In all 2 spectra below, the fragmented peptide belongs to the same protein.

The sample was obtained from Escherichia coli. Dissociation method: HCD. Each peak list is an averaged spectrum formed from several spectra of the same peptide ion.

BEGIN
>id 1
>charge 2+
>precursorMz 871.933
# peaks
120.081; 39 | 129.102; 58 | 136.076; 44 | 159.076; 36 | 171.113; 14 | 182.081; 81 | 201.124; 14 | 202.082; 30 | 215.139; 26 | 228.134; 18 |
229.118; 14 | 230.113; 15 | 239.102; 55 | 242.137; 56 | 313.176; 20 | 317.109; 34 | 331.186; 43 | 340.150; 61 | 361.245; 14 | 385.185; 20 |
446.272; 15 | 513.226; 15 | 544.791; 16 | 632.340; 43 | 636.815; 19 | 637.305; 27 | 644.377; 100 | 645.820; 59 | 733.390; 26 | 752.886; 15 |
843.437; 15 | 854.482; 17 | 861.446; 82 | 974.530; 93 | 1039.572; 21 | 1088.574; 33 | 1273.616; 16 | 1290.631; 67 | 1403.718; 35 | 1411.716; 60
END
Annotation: {"Imm-F": 120.081, "Imm-Y": 136.076, "internal TG": 159.076, "b2": 171.113, "y1": 182.081, "internal DL-28": 201.124, "internal NS": 202.082, "internal LT": 215.139, "internal IN": 228.134, "internal DL": 229.118, "internal TQ": 230.113, "y2": 239.102, "internal NSD": 317.109, "y3": 340.150, "b4": 446.272, "b10^2+": 544.791, "b6": 632.340, "b12-18^2+": 636.815, "b12^2+": 645.820, "b7": 733.390, "b14^2+": 752.886, "b8-18": 843.437, "b8": 861.446, "b9": 974.530, "b10": 1088.574, "b12-17": 1273.616, "b12": 1290.631, "b13": 1403.718}
Rank 1: LGFKGETQINSDLTGY
Probability correct: 99%

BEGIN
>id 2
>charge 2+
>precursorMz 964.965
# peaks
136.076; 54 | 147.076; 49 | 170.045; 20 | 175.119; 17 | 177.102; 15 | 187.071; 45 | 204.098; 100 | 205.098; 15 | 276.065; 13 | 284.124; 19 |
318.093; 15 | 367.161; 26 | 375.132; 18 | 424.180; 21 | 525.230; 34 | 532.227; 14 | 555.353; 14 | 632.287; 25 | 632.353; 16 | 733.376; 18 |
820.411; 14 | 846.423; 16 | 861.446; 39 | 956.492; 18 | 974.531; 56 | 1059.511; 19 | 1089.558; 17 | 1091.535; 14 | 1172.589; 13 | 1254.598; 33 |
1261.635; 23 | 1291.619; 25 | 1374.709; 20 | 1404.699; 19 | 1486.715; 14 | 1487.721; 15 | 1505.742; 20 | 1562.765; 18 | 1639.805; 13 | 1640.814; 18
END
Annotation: {"Imm-Y": 136.076, "y1": 147.076, "internal GF-28": 177.102, "y2-17": 187.071, "y2": 204.098, "internal GF": 205.098, "internal N[Deamidated]SD": 318.093, "y3": 367.161, "y4": 424.180, "y5": 525.230, "b8": 861.446, "b9": 974.531, "b10": 1089.558, "b12": 1291.619, "b13": 1404.699, "b14-18": 1487.721, "b14": 1505.742, "b15": 1562.765}
Rank 1: LGFKGETQIN[Deamidated]SDLTGYGQ
Probability correct: 99%

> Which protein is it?
Outer membrane porin F (ompF, P02931).

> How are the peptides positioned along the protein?
LGFKGETQINSDLTGY (65-80), LGFKGETQINSDLTGYGQ (65-82).

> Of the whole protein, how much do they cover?
18 of 362 residues, which is 5%.